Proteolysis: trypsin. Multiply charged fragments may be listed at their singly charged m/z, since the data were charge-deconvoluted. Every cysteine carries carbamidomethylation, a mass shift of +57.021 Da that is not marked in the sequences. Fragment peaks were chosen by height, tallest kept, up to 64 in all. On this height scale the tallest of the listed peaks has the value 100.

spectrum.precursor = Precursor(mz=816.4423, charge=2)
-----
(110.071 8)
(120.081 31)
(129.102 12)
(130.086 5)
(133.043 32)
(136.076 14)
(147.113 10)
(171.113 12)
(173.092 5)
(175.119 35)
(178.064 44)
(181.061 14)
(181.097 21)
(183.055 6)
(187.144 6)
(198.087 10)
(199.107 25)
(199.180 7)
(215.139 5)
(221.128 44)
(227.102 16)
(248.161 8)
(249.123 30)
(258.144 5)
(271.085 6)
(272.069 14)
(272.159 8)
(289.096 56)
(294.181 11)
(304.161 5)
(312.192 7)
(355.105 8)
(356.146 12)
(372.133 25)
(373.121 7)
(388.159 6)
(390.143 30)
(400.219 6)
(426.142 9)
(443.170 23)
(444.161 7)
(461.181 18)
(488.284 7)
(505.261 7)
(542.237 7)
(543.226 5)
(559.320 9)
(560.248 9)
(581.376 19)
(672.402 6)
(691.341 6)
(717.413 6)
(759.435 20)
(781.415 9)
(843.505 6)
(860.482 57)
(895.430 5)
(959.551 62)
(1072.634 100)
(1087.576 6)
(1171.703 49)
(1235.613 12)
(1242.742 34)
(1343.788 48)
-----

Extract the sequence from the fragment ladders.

Precursor: m/z 816.4423; charge: 2+; neutral mass: 1630.870 Da.

Reading from the C-terminal end, the y series starts at water plus a proton (19.018):
y1 175.119: +156.101 = R
y2 304.161: +129.042 = E
y4 488.284: +184.123 = possibly A + L/I (order not shown)
y5 559.320: +71.036 = A
y6 672.402: +113.082 = L/I
y7 759.435: +87.033 = S
y8 860.482: +101.047 = T
y9 959.551: +99.069 = V
y10 1072.634: +113.083 = L/I
y11 1171.703: +99.069 = V
y12 1242.742: +71.039 = A
y13 1343.788: +101.046 = T
Remaining mass between the last y ion and MH+: 288.09 = possibly C(+57.02) + Q (order not shown)

From a start of one proton (1.007), the b ions read from the N-terminal end:
b2 289.096: +288.089 = possibly C(+57.02) + Q (order not shown)
b3 390.143: +101.047 = T
b4 461.181: +71.038 = A
b5 560.248: +99.067 = V

These steps get as far as <gap 288.089>TAVLVTSLA<gap 184.123>ER, leaving the gaps open. L stands for leucine or isoleucine, which have the same mass.

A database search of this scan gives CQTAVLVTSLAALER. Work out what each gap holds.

288.089 Da is C[+57.0215]Q, whose residues add up to 288.089.
184.123 Da is AL, whose residues add up to 184.121.
Peptide mass: 1630.871 Da (calculated).

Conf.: 0.99
Assigned peaks:
ion	m/z
a1	133.043
internal AV	171.113
internal TA	173.092
y1	175.119
b2-H2O	271.085
b2-NH3	272.069
internal TAV	272.159
b2	289.096
y2	304.161
b3-H2O	372.133
b3-NH3	373.121
b3	390.143
y3-NH3	400.219
b4-H2O	443.170
b4	461.181
y4	488.284
b5-H2O	542.237
b5-NH3	543.226
y5	559.320
b5	560.248
y6	672.402
y7	759.435
y8	860.482
y9	959.551
y10	1072.634
y11	1171.703
y12	1242.742
y13	1343.788